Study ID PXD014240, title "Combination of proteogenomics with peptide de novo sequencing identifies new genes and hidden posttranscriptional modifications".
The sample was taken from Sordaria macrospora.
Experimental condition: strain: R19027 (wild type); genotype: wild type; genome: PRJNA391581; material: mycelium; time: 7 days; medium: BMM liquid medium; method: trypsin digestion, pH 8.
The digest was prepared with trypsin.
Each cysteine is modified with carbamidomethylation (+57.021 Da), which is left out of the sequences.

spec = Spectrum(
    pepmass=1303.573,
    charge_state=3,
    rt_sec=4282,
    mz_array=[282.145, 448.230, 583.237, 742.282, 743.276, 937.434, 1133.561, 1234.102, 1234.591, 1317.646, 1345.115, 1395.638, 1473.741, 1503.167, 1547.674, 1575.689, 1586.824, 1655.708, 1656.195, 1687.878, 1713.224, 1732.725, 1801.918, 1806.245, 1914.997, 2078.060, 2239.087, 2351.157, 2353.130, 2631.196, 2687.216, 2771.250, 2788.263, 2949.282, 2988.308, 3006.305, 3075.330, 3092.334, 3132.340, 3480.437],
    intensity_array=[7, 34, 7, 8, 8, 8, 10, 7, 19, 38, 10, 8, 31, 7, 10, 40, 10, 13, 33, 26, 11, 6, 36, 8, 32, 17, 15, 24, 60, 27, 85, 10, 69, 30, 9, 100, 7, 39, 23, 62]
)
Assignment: EGLEGNCGSGCTGYDNCYLNTLRPSPVSSLSDSWR (strong, 90%)
Modifications: only the fixed ones | Explained intensity: 59% | Backbone bonds with an ion: 16 of 34
Fragment assignments:
  282.145 b3-18
  448.230 y3
  583.237 b6-17
  742.282 b7-18
  743.276 b7-17
  937.434 y8
  1133.561 y10
  1234.102 y21(2+)
  1317.646 y12
  1473.741 y13
  1503.167 y26(2+)
  1586.824 y14
  1687.878 y15
  1801.918 y16
  1914.997 y17
  2078.060 y18
  2687.216 y23
  2771.250 y24-17
  2788.263 y24
  2988.308 y26-17
  3075.330 y27-17
  3092.334 y27
  3132.340 y28-17
  3480.437 y31